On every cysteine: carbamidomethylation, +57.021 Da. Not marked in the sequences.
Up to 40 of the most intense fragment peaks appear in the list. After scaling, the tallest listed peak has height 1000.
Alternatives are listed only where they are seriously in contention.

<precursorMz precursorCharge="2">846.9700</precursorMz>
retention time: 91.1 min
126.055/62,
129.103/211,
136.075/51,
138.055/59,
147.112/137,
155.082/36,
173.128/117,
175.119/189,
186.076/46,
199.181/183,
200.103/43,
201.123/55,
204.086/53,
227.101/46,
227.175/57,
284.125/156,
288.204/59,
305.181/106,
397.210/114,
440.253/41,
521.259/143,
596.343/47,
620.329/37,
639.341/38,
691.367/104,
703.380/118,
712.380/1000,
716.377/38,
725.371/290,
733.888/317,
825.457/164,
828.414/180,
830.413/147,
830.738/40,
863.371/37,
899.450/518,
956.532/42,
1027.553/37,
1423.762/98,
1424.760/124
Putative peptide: (carb)-LLPGELAKHAVSEGTK
Confidence: secure, 99%
Competing matches: none
PTMs: carbamylation on the N-terminus
Chemical formula: C74H125N21O24
Mass error: +2.8 ppm
Precursor neutral mass: 1691.925 Da
Interpreted peaks: 129.103: a1, 147.112: y1, 155.082: int PG, 284.125: int PGE, 305.181: y3, 397.210: int LPGE, 521.259: y5, 596.343: int PGELAK, 620.329: y6, 691.367: y7, 703.380: y14-H2O²⁺, 712.380: y14²⁺, 828.414: y8, 956.532: y9, 1027.553: y10, 1423.762: y14, 1424.760: y14 13C

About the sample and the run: Organism of origin: Homo sapiens. The sample: material: saphenous vein tissue; clinical group: normal saphenous vein; extract: 4 M guanidine hydrochloride extract. Fragmented using HCD.